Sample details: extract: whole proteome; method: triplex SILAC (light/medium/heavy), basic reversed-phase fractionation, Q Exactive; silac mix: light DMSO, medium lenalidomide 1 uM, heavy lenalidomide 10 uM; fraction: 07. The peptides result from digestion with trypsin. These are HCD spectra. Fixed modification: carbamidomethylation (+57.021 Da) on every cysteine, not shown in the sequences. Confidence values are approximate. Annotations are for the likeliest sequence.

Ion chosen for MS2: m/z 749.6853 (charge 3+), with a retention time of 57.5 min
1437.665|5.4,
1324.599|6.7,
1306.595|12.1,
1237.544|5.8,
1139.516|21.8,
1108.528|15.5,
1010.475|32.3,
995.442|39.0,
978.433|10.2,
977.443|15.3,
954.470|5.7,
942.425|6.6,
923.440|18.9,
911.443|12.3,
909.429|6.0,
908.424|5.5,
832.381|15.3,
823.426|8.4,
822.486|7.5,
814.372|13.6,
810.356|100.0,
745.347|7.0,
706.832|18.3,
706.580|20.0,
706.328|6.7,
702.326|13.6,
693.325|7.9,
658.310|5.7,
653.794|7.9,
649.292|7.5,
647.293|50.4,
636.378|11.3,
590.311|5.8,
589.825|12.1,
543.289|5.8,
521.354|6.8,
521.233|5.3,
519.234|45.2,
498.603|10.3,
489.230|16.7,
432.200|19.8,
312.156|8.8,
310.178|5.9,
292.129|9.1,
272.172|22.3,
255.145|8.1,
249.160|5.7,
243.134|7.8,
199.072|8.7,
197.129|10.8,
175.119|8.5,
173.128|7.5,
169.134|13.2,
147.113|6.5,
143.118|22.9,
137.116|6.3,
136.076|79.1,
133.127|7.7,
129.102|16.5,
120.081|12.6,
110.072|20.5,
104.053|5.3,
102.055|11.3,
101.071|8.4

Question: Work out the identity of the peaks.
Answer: y1 +R 175.12, y2 +P 272.17, y3 +C 432.20, y4 +S 519.23, y5 +Q 647.29, y6 +Y 810.36, y7 +L 923.44, y8 +S 1010.48, y9 +E 1139.52, b5 543.29, b6 +D 658.31, b7 +S 745.35, b8 +S 832.38, b9 +Y 995.44, b10 +L 1108.53, b12 +ES 1324.60, b16^2+ 908.42, y2-17 255.15, b8-18 814.37, b12-18 1306.60, b12-18^2+ 653.79, internal LE 243.13, internal YQ 292.13, immonium Q 101.07, immonium E 102.06, immonium Y 136.08

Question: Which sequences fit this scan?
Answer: KNSNVDSSYLESLYQSCPR [99%]

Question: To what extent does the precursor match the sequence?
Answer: Calc. m/z 749.6831, error +3.0 ppm.

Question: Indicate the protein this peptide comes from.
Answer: Zinc finger CCCH-type antiviral protein 1 (ZC3HAV1, Q7Z2W4), residues 629 to 647.